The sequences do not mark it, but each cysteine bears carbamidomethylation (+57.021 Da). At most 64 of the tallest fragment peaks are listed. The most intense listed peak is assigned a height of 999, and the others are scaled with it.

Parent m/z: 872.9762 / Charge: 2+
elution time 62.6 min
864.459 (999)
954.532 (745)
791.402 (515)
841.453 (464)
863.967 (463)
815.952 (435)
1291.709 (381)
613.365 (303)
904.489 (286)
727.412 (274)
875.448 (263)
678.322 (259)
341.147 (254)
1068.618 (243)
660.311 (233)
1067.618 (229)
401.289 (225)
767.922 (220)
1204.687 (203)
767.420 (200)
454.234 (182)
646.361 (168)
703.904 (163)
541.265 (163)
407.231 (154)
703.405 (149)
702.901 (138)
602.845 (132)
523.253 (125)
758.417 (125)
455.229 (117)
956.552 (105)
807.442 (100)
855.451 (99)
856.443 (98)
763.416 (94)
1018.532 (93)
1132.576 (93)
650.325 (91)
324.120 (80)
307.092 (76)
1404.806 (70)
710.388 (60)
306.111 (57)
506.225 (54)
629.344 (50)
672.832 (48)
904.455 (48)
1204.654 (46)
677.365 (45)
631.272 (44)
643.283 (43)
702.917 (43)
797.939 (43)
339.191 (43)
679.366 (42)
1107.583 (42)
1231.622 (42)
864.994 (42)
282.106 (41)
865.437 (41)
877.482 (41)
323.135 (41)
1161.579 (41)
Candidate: NPEISHLLNNPDLLR, confident, 99%
Modified residues: none | Formula: C76H125N23O24 | Backbone bonds with an ion: 11 of 14 | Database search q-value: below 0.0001 | Neutral mass: 1743.938 Da | Order not shown by the fragments: P11-D12, L13-R15
Interpreted peaks: 323.14 b3-H2O, 324.12 b3-NH3, 341.15 b3, 401.29 y3, 454.23 b4, 523.25 b5-H2O, 541.27 b5, 602.85 y10²⁺, 613.37 y5, 646.36 y11²⁺, 650.33 a6, 660.31 b6-H2O, 672.83 b12²⁺, 677.37 internal PEISHL, 678.32 b6, 702.90 y12²⁺, 703.41 y12²⁺ isotope, 703.90 y12²⁺ 2nd isotope, 710.39 y6-NH3, 727.41 y6, 758.42 y13-H2O²⁺, 763.42 a7, 767.42 y13²⁺, 767.92 y13²⁺ isotope, 791.40 b7, 807.44 y14-NH3²⁺, 815.95 y14²⁺, 841.45 y7, 863.97 prec-H2O²⁺, 864.46 prec-NH3²⁺, 904.49 b8, 954.53 y8, 1018.53 b9, 1067.62 y9, 1068.62 y9 isotope, 1132.58 b10, 1204.69 y10, 1291.71 y11, 1404.81 y12

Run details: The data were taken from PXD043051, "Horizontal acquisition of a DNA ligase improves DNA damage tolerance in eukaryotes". The analysed material came from Adineta vaga. Sample details: material: whole animal soluble protein extract. Cleaved with trypsin. Note that the instrument was timsTOF Pro.